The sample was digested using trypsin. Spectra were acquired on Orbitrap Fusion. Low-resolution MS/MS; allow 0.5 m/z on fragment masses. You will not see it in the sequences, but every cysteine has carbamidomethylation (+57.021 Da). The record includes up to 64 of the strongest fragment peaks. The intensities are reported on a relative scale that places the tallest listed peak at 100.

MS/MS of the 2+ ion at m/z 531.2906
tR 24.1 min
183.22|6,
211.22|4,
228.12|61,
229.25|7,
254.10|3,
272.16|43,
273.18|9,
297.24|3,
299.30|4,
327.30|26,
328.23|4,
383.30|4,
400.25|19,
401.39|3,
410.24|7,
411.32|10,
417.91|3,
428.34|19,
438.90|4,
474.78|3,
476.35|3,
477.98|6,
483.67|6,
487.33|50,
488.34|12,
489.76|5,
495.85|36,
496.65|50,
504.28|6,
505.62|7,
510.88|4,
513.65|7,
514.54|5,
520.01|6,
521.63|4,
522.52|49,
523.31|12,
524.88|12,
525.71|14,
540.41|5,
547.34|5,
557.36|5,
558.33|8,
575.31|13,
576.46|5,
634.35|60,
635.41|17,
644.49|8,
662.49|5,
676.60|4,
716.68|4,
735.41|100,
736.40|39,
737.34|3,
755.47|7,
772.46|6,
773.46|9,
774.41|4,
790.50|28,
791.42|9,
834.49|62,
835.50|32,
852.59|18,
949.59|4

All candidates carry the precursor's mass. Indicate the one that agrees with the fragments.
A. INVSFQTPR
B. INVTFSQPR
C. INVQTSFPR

Choice B (INVTFSQPR).

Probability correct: 0.99
Explained peaks:
* 211.22 = b2-NH3
* 228.12 = b2
* 254.10 = y2-H2O
* 272.16 = y2
* 299.30 = a3
* 327.30 = b3
* 383.30 = y3-NH3
* 400.25 = y3
* 401.39 = y3 iso1
* 410.24 = b4-H2O
* 411.32 = b4-NH3
* 428.34 = b4
* 474.78 = y8^2
* 487.33 = y4
* 488.34 = y4 iso1
* 522.52 = parent-H2O^2
* 547.34 = a5
* 557.36 = b5-H2O
* 558.33 = b5-NH3
* 575.31 = b5
* 576.46 = b5 iso1
* 634.35 = y5
* 635.41 = y5 iso1
* 662.49 = b6
* 735.41 = y6
* 736.40 = y6 iso1
* 772.46 = b7-H2O
* 773.46 = b7-NH3
* 774.41 = b7-NH3 iso1
* 790.50 = b7
* 791.42 = b7 iso1
* 834.49 = y7
* 835.50 = y7 iso1